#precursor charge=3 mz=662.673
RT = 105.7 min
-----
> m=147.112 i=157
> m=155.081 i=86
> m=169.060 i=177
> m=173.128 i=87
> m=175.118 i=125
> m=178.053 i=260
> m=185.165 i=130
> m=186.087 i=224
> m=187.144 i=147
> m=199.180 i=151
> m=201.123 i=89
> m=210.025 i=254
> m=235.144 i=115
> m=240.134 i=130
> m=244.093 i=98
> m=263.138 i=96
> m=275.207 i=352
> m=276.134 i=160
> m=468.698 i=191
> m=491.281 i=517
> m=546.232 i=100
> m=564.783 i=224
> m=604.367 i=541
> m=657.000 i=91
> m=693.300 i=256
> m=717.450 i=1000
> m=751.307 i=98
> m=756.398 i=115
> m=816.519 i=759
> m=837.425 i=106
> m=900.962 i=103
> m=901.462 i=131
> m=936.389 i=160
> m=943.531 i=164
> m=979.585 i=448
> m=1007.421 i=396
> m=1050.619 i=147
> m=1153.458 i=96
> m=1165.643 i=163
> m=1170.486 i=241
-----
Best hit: GQKCEFQDAYVLLSEKK (99%)
Mods: none | Chemical formula: C88H140N22O28S | Share of listed intensity explained: 78% | Bond coverage: 12 of 16
Ion assignments:
-----
> m=147.112 i=157 = y1
> m=155.081 i=86 = ?
> m=169.060 i=177 = b2-17
> m=173.128 i=87 = internal-LS-28
> m=175.118 i=125 = ?
> m=178.053 i=260 = ?
> m=185.165 i=130 = ?
> m=186.087 i=224 = b2
> m=187.144 i=147 = ?
> m=199.180 i=151 = ?
> m=201.123 i=89 = internal-LS
> m=210.025 i=254 = ?
> m=235.144 i=115 = internal-YV-28
> m=240.134 i=130 = ?
> m=244.093 i=98 = internal-QD
> m=263.138 i=96 = internal-YV
> m=275.207 i=352 = y2
> m=276.134 i=160 = internal-FQ
> m=468.698 i=191 = b8^2
> m=491.281 i=517 = y4
> m=546.232 i=100 = b5
> m=564.783 i=224 = ?
> m=604.367 i=541 = y5
> m=657.000 i=91 = prec-17^3
> m=693.300 i=256 = b6
> m=717.450 i=1000 = y6
> m=751.307 i=98 = ?
> m=756.398 i=115 = ?
> m=816.519 i=759 = y7
> m=837.425 i=106 = ?
> m=900.962 i=103 = y15^2
> m=901.462 i=131 = y15^2 M+1
> m=936.389 i=160 = b8
> m=943.531 i=164 = ?
> m=979.585 i=448 = y8
> m=1007.421 i=396 = b9
> m=1050.619 i=147 = y9
> m=1153.458 i=96 = b10-17
> m=1165.643 i=163 = y10
> m=1170.486 i=241 = b10
-----

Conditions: Species in the dataset: Homo sapiens and Mus musculus. The protease here was trypsin. The instrument in this experiment was Q Exactive.